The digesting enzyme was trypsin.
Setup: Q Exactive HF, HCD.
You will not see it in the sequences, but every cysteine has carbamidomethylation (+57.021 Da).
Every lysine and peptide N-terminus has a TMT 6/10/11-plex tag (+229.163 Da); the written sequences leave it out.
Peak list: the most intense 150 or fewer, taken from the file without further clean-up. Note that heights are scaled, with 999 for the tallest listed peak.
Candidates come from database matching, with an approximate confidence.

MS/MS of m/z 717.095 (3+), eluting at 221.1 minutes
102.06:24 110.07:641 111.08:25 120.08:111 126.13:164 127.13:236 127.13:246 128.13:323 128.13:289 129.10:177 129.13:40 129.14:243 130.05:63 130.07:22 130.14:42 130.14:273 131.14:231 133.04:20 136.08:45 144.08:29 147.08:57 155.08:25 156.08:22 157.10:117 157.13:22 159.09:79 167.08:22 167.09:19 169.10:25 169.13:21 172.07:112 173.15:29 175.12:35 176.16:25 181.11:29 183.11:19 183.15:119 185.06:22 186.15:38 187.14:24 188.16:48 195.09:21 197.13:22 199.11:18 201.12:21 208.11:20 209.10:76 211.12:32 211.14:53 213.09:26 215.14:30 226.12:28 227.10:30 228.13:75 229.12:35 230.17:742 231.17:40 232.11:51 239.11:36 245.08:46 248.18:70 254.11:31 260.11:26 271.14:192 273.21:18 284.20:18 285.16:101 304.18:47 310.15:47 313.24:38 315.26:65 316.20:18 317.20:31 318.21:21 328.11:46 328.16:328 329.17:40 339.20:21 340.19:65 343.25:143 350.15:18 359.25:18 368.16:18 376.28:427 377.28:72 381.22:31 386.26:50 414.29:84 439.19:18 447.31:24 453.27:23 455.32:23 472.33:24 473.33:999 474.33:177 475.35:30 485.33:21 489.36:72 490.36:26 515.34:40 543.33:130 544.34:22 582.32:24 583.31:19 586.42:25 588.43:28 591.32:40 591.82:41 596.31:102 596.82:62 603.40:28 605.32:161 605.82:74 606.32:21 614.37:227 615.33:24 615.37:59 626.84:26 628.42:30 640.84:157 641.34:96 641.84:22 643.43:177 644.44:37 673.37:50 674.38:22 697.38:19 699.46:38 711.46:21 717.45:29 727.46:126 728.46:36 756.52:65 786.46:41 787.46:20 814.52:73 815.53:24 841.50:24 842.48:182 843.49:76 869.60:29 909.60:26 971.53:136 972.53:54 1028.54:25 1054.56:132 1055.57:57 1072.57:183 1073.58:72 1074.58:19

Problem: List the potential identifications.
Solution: LAEAIDETHALLGLPK (confident, 99%)

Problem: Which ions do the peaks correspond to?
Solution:
376.28 y1 +K
473.33 y2 +P
586.42 y3 +L
643.43 y4 +G
756.52 y5 +L
869.60 y6 +L
343.25 b1 +L
414.29 b2 +A
543.33 b3 +E
614.37 b4 +A
727.46 b5 +I
842.48 b6 +D
971.53 b7 +E
1072.57 b8 +T
605.32 b9^2 +H
640.84 b10^2 +A
697.38 b11^2 +L
359.25 y1-17
455.32 y2-18
1054.56 b8-18
596.31 b9-18^2
315.26 a1
515.34 a3
699.46 a5
181.11 internal HA-28
183.15 internal LP-28
201.12 internal ID-28
209.10 internal HA
211.12 internal TH-28
211.14 internal LP
229.12 internal ID
239.11 internal TH
245.08 internal DE
284.20 internal LLG
310.15 internal THA
350.15 internal ETH-18
368.16 internal ETH
439.19 internal ETHA
102.06 E immonium
110.07 H immonium
230.17 intact tag
126.13 reporter ion
127.13 reporter ion
127.13 reporter ion
128.13 reporter ion
128.13 reporter ion
129.13 reporter ion
129.14 reporter ion
130.14 reporter ion
130.14 reporter ion
131.14 reporter ion
111.08 H immonium iso1
231.17 intact tag iso1
377.28 y1 iso1
474.33 y2 iso1
544.34 b3 iso1
596.82 b9-18^2 iso1
605.82 b9^2 iso1
606.32 b9^2 iso2
615.37 b4 iso1
641.34 b10^2 iso1
641.84 b10^2 iso2
644.44 y4 iso1
728.46 b5 iso1
843.49 b6 iso1
972.53 b7 iso1
1055.57 b8-18 iso1
1073.58 b8 iso1
1074.58 b8 iso2

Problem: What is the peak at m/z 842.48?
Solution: At m/z 842.48 the ion is b6, which denotes the first 6 residues (LAEAID), charge 1+.